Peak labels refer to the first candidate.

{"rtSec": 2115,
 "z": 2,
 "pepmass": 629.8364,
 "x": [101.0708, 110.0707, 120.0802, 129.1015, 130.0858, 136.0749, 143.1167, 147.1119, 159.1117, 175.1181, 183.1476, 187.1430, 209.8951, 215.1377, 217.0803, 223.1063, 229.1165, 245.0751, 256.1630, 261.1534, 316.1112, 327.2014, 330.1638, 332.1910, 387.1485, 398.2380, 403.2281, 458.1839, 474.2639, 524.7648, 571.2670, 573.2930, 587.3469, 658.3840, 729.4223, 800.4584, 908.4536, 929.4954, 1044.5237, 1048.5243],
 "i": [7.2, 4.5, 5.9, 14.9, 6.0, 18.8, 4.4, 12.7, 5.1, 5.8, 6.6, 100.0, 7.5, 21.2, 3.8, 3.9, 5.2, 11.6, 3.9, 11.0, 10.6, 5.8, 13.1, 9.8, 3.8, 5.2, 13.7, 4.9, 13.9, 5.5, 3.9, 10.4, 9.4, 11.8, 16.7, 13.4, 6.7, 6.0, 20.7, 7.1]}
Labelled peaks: 187.14 a2 | 215.14 b2 | 1044.52 y11 | 729.42 y8 | 129.10 y1-H2O | 474.26 y5 | 403.23 y4 | 800.46 y9 | 330.16 b3 | 147.11 y1 | 658.38 y7 | 245.08 int DE | 261.15 y2 | 316.11 int DEA | 332.19 y3 | 587.35 y6 | 929.50 y10 | 130.09 y1-NH3 | 327.20 int AAAL | 229.12 int LD | 256.16 int AAL | 387.15 int DEAA | 217.08 int DE-CO
Assignment: TLDEAAALAAANK
Confidence in the match: very strong, 99%
Other candidates: -
Molecular formula: C53H91N15O20; Calculated monoisotopic mass: 1257.6565 Da; Intensity explained: 75%; Bond coverage: 11 of 12; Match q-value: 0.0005; Precursor neutral mass: 1257.658 Da

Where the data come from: The digesting enzyme was trypsin. Run on Q Exactive HF-X.